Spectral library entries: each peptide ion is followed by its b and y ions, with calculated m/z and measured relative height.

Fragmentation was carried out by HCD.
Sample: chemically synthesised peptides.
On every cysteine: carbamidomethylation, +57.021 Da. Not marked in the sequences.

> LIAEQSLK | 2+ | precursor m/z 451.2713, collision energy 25
[147.113:0.01] "y(1)"
[227.175:0.19] "b(2)"
[260.197:0.01] "y(2)"
[298.213:0.01] "b(3)"
[338.187:0.01] "y(6) 2+"
[347.229:0.02] "y(3)"
[394.729:0.02] "y(7) 2+"
[427.255:0.01] "b(4)"
[475.287:0.03] "y(4)"
[555.314:0.01] "b(5)"
[604.330:0.06] "y(5)"
[642.346:0.01] "b(6)"
[675.367:1.00] "y(6)"
[755.430:0.01] "b(7)"
[788.451:0.10] "y(7)"

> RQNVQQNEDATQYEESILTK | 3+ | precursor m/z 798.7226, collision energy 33
[147.113:0.28] "y(1)"
[248.160:0.50] "y(2)"
[249.643:0.07] "b(4) 2+"
[285.167:0.15] "b(2)"
[313.672:0.10] "b(5) 2+"
[361.245:0.44] "y(3)"
[377.701:0.03] "b(6) 2+"
[399.210:0.28] "b(3)"
[434.723:0.09] "b(7) 2+"
[474.329:0.14] "y(4)"
[498.278:0.86] "b(4)"
[556.758:0.10] "b(9) 2+"
[561.361:0.23] "y(5)"
[592.276:0.07] "b(10) 2+"
[626.337:1.00] "b(5)"
[642.800:0.09] "b(11) 2+"
[690.403:0.24] "y(6)"
[754.395:0.56] "b(6)"
[788.361:0.04] "b(13) 2+"
[819.446:0.44] "y(7)"
[868.438:0.27] "b(7)"
[982.509:0.79] "y(8)"
[997.481:0.25] "b(8)"
[998.479:0.10] "y(17) 2+"
[1110.568:0.22] "y(9)"
[1112.508:0.46] "b(9)"
[1183.545:0.21] "b(10)"
[1211.615:0.25] "y(10)"
[1282.652:0.09] "y(11)"
[1284.593:0.13] "b(11)"
[1397.679:0.10] "y(12)"
[1412.651:0.06] "b(12)"

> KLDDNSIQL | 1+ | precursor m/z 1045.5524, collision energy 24
[472.240:0.27] "b(4)"
[586.283:0.08] "b(5)"
[673.315:0.19] "b(6)"
[786.399:1.00] "b(7)"
[914.458:0.78] "b(8)"
[917.457:0.11] "y(8)"

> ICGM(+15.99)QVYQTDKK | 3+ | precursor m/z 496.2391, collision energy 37
[138.108:0.01] "y(2) 2+"
[147.113:0.26] "y(1)"
[274.122:0.22] "b(2)"
[275.208:0.82] "y(2)"
[331.143:0.34] "b(3)"
[390.235:0.22] "y(3)"
[391.706:0.05] "y(6) 2+"
[478.179:0.31] "b(4)"
[491.282:0.53] "y(4)"
[505.269:0.02] "y(8) 2+"
[578.787:0.02] "y(9) 2+"
[606.237:0.28] "b(5)"
[619.341:0.28] "y(5)"
[687.313:0.06] "y(11) 2+"
[705.306:0.06] "b(6)"
[782.404:1.00] "y(6)"
[881.473:0.25] "y(7)"
[1009.531:0.13] "y(8)"

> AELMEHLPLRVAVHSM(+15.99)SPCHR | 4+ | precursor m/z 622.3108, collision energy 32
[175.119:0.37] "y(1)"
[201.087:1.00] "b(2)"
[285.134:0.07] "y(4) 2+"
[312.178:0.05] "y(2)"
[314.171:0.27] "b(3)"
[445.684:0.21] "y(7) 2+"
[472.209:0.06] "y(3)"
[532.961:0.07] "b(14) 3+"
[554.949:0.21] "y(14) 3+"
[569.261:0.33] "y(4)"
[592.643:0.16] "y(15) 3+"
[610.983:0.06] "b(16) 3+"
[638.330:0.48] "y(16) 3+"
[645.355:0.06] "b(11) 2+"
[656.293:0.20] "y(5)"
[680.874:0.04] "b(12) 2+"
[681.344:0.64] "y(17) 3+"
[725.024:0.69] "y(18) 3+"
[725.688:0.48] "b(19) 3+"
[762.719:0.55] "y(19) 3+"
[771.375:0.08] "b(20) 3+"
[783.393:0.12] "y(13) 2+"
[805.733:0.05] "y(20) 3+"
[824.397:0.11] "b(7)"
[831.919:0.74] "y(14) 2+"
[888.461:0.16] "y(15) 2+"
[890.361:0.16] "y(7)"
[956.991:0.11] "y(16) 2+"

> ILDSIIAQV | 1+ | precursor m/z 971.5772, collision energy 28
[227.175:0.13] "b(2)"
[246.145:0.18] "y(2)"
[342.202:0.18] "b(3)"
[429.234:0.86] "b(4)"
[430.266:0.12] "y(4)"
[542.318:1.00] "b(5)"
[655.403:0.47] "b(6)"
[726.440:0.19] "b(7)"

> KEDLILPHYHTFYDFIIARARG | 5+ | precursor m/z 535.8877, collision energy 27
[215.138:0.04] "y(6) 3+"
[258.145:0.04] "b(2)"
[373.172:0.02] "b(3)"
[378.746:0.03] "y(7) 2+"
[449.907:0.05] "b(11) 3+"
[452.280:0.13] "y(8) 2+"
[477.258:0.06] "y(12) 3+"
[486.256:0.14] "b(4)"
[498.930:0.02] "b(12) 3+"
[509.793:0.20] "y(9) 2+"
[577.298:0.03] "y(14) 3+"
[591.325:0.50] "y(10) 2+"
[591.626:0.05] "b(14) 3+"
[599.340:0.37] "b(5)"
[622.985:0.22] "y(15) 3+"
[623.833:0.08] "b(10) 2+"
[655.336:1.00] "y(16) 3+"
[664.859:0.14] "y(11) 2+"
[674.356:0.06] "b(11) 2+"
[693.030:0.18] "y(17) 3+"
[712.424:0.05] "b(6)"
[715.383:0.06] "y(12) 2+"
[783.912:0.05] "y(13) 2+"
[865.444:0.10] "y(14) 2+"

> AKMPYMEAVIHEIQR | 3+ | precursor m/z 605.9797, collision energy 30
[175.119:0.19] "y(1)"
[200.139:0.43] "b(2)"
[303.178:0.05] "y(2)"
[331.180:0.29] "b(3)"
[341.685:0.04] "y(5) 2+"
[416.262:0.04] "y(3)"
[545.304:0.05] "y(4)"
[613.322:0.10] "y(10) 2+"
[682.363:0.26] "y(5)"
[694.853:0.14] "y(11) 2+"
[743.380:1.00] "y(12) 2+"
[795.447:0.25] "y(6)"
[808.900:0.30] "y(13) 2+"
[894.516:0.12] "y(7)"
[965.553:0.16] "y(8)"
[1094.595:0.12] "y(9)"
[1225.636:0.11] "y(10)"

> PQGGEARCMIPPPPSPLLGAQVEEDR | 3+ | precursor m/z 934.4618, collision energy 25
[175.119:0.02] "y(1)"
[226.119:0.03] "b(2)"
[283.140:0.01] "b(3)"
[290.146:0.01] "y(2)"
[419.188:0.01] "y(3)"
[428.690:0.01] "b(8) 2+"
[494.210:0.05] "b(9) 2+"
[508.754:0.01] "y(9) 2+"
[548.231:0.01] "y(4)"
[550.752:0.15] "b(10) 2+"
[599.279:0.27] "b(11) 2+"
[613.822:0.05] "y(11) 2+"
[647.299:0.01] "y(5)"
[647.805:0.19] "b(12) 2+"
[696.332:0.11] "b(13) 2+"
[696.342:0.11] "b(7)"
[705.865:0.01] "y(13) 2+"
[744.858:0.01] "b(14) 2+"
[754.391:0.20] "y(14) 2+"
[775.358:0.01] "y(6)"
[788.374:0.03] "b(15) 2+"
[802.918:0.15] "y(15) 2+"
[836.900:0.01] "b(16) 2+"
[846.395:0.01] "y(7)"
[851.444:1.00] "y(16) 2+"
[856.373:0.01] "b(8)"
[893.442:0.01] "b(17) 2+"
[903.417:0.07] "y(8)"
[949.984:0.02] "b(18) 2+"
[978.495:0.01] "b(19) 2+"
[987.414:0.02] "b(9)"
[1016.501:0.03] "y(9)"
[1100.498:0.50] "b(10)"
[1129.585:0.01] "y(10)"
[1197.550:0.03] "b(11)"
[1226.638:0.06] "y(11)"
[1288.633:0.02] "y(24) 2+"
[1294.603:0.01] "b(12)"
[1313.670:0.02] "y(12)"
[1410.722:0.07] "y(13)"
[1507.775:0.08] "y(14)"
[1575.741:0.01] "b(15)"
[1604.828:0.05] "y(15)"
[1701.881:0.02] "y(16)"

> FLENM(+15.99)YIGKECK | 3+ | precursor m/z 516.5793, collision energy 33
[147.113:0.30] "y(1)"
[261.160:0.18] "b(2)"
[307.143:0.39] "y(2)"
[436.186:0.14] "y(3)"
[522.746:0.17] "y(8) 2+"
[564.281:0.10] "y(4)"
[579.768:0.28] "y(9) 2+"
[621.297:1.00] "b(10) 2+"
[621.302:1.00] "y(5)"
[644.289:0.50] "y(10) 2+"
[651.281:0.08] "b(5)"
[700.831:0.28] "y(11) 2+"
[734.387:0.46] "y(6)"
[897.450:0.36] "y(7)"
[1044.485:0.06] "y(8)"
[1158.528:0.07] "y(9)"

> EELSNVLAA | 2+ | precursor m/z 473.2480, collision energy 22
[161.092:1.00] "y(2)"
[274.176:0.09] "y(3)"
[672.320:0.56] "b(6)"
[785.404:0.90] "b(7)"
[856.441:0.28] "b(8)"

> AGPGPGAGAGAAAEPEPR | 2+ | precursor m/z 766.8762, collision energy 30
[129.066:0.01] "b(2)"
[175.119:0.02] "y(1)"
[226.119:0.05] "b(3)"
[272.172:0.25] "y(2)"
[283.140:0.12] "b(4)"
[380.193:0.09] "b(5)"
[401.214:0.01] "y(3)"
[437.214:0.07] "b(6)"
[498.267:0.27] "y(4)"
[508.251:0.12] "b(7)"
[565.273:0.03] "b(8)"
[577.283:0.01] "y(13) 2+"
[625.810:0.47] "y(14) 2+"
[627.310:0.06] "y(5)"
[636.310:0.05] "b(9)"
[654.321:0.07] "y(15) 2+"
[693.331:0.02] "b(10)"
[698.347:0.07] "y(6)"
[702.847:1.00] "y(16) 2+"
[731.358:0.15] "y(17) 2+"
[764.369:0.02] "b(11)"
[769.384:0.11] "y(7)"
[835.406:0.02] "b(12)"
[840.421:0.06] "y(8)"
[897.442:0.21] "y(9)"
[906.443:0.01] "b(13)"
[968.480:0.09] "y(10)"
[1025.501:0.37] "y(11)"
[1035.485:0.03] "b(14)"
[1096.538:0.09] "y(12)"
[1153.560:0.06] "y(13)"
[1250.612:0.14] "y(14)"
[1261.581:0.01] "b(16)"
[1307.634:0.10] "y(15)"